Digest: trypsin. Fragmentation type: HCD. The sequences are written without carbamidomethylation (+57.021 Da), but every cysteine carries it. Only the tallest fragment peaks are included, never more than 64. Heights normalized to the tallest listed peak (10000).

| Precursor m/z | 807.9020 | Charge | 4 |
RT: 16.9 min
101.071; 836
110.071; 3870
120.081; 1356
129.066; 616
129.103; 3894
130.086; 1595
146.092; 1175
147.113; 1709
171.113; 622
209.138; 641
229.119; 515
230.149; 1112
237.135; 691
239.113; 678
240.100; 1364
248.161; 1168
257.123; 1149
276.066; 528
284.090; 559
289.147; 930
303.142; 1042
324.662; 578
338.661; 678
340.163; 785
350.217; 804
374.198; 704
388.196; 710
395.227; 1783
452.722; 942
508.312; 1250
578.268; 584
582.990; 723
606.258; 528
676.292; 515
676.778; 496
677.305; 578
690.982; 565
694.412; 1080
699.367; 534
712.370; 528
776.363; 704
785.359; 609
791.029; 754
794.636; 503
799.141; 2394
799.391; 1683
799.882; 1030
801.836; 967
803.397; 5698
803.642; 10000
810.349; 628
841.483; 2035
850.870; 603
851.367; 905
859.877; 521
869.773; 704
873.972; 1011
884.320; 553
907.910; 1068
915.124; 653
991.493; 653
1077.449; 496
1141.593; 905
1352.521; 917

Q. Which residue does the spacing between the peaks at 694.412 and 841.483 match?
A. The spacing comes out at 147.071. That corresponds to phenylalanine (F), residue mass 147.068.

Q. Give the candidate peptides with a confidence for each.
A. QQTQHAVEGDCDIHVLKQDGQFSVLFTK
Est. probability: 99%

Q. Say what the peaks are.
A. 101.07 a1 | 110.07 imm. H | 120.08 imm. F | 129.10 y1-H2O | 130.09 y1-NH3 | 147.11 y1 | 171.11 AV internal | 209.14 HV-CO internal | 229.12 VE internal | 230.15 y2-H2O | 237.14 HV internal | 239.11 b2-H2O | 240.10 b2-NH3 | 248.16 y2 | 257.12 b2 | 276.07 DC internal | 303.14 b5-H2O(2+) | 338.66 b6-H2O(2+) | 340.16 b3-H2O | 350.22 IHV internal | 388.20 b7-H2O(2+) | 395.23 y3 | 452.72 b8-H2O(2+) | 508.31 y4 | 582.99 y15(3+) | 606.26 b5-NH3 | 677.31 b6-NH3 | 694.41 y6 | 699.37 y12(2+) | 712.37 y18(3+) | 776.36 b7-NH3 | 801.84 b14-NH3(2+) | 803.40 parent-H2O(4+) | 803.64 parent-NH3(4+) | 810.35 b14(2+) | 841.48 y7 | 850.87 b15-H2O(2+) | 851.37 b15-NH3(2+) | 859.88 b15(2+) | 873.97 y15(2+) | 907.91 b16-NH3(2+) | 915.12 y24(3+) | 991.49 y26(3+) | 1077.45 b10-NH3 | 1141.59 y10 | 1352.52 b12-NH3

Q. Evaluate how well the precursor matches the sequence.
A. We calculate m/z 807.8990, so the error is +3.7 ppm.